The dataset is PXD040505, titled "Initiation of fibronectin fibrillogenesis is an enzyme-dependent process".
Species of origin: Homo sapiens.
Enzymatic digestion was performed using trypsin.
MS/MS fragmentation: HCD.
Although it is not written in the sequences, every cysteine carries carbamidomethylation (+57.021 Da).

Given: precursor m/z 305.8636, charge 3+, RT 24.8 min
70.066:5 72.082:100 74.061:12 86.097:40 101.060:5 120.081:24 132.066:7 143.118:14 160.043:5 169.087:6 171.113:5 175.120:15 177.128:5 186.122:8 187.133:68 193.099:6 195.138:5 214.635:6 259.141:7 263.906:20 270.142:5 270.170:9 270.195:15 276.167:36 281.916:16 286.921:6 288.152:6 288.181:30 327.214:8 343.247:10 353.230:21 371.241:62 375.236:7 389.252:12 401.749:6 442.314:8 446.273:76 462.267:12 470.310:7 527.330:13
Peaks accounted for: 175.120 -> y1 +R; 276.167 -> y2 +T; 389.252 -> y3 +L; 446.273 -> y4 +G; 270.195 -> b2 +RL; 371.241 -> b3 +T; 186.122 -> b3²⁺; 470.310 -> b4 +V; 527.330 -> b5 +G; 259.141 -> y2-NH3; 214.635 -> y4-H2O²⁺; 353.230 -> b3-H2O; 343.247 -> a3; 442.314 -> a4; 143.118 -> int. GL-CO; 171.113 -> int. GL; 72.082 -> imm(V); 74.061 -> imm(T); 86.097 -> imm(L/I)
Peptide candidates:
1. RLTVGLTR (confidence 0.99)
Modifications: none
Formula: C39H74N14O11
Theoretical neutral mass: 914.5661 Da
Precursor error: +3.1 ppm
Share of listed intensity explained: 64%
Cleavages seen: 6 of 7
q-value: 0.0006
Protein match: Fibronectin (FN1, P02751)
Position in protein: 1028-1035
Species: Homo sapiens
Stretches of unproven order: R1-L2